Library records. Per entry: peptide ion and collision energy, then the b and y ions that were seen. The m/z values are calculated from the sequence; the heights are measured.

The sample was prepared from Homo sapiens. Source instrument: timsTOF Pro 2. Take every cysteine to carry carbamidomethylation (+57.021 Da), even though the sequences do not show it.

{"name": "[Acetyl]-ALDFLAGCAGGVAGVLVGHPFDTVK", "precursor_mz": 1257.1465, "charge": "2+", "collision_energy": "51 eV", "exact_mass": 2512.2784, "m_z": [342.166, 489.234, 602.318, 673.356, 706.377, 900.457, 1018.466, 1075.488, 1112.610, 1174.556, 1245.593, 1268.700, 1514.767, 1552.848, 1623.885], "rel_int": [70, 14, 51, 100, 75, 14, 62, 59, 14, 15, 61, 69, 35, 14, 15], "assignment": ["b(3)", "b(4)", "b(5)", "b(6)", "y(6)", "y(8)", "b(10)", "b(11)", "y(10)", "b(12)", "b(13)", "y(12)", "b(16)", "y(16)", "y(17)"]}

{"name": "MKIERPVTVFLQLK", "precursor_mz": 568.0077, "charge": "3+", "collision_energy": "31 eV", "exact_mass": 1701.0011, "m_z": [260.143, 260.197, 373.227, 374.242, 388.255, 427.749, 501.340, 502.269, 522.826, 527.807, 600.877, 601.342, 648.408, 665.398, 721.913, 721.940, 747.476, 785.988, 848.524, 955.539, 1044.645, 1054.608, 1201.676, 1314.760], "rel_int": [100, 59, 22, 11, 62, 41, 42, 19, 34, 80, 21, 36, 40, 62, 38, 55, 40, 48, 20, 25, 12, 66, 9, 38], "assignment": ["b(2)", "y(2)", "b(3)", "y(6)^2", "y(3)", "b(7)^2", "y(4)", "b(4)", "y(9)^2", "b(9)^2", "y(10)^2", "b(10)^2", "y(5)", "y(11)^2", "b(12)^2", "y(12)^2", "y(6)", "y(13)^2", "y(7)", "b(8)", "y(9)", "b(9)", "b(10)", "b(11)"]}

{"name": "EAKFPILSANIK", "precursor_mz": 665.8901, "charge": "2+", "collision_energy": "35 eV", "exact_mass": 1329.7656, "m_z": [329.182, 374.240, 445.277, 476.250, 532.309, 645.393, 686.387, 758.477, 799.471, 855.530, 1002.598, 1071.583, 1130.693], "rel_int": [39, 21, 17, 100, 35, 21, 21, 32, 18, 85, 16, 16, 42], "assignment": ["b(3)", "y(3)", "y(4)", "b(4)", "y(5)", "y(6)", "b(6)", "y(7)", "b(7)", "y(8)", "y(9)", "b(10)", "y(10)"]}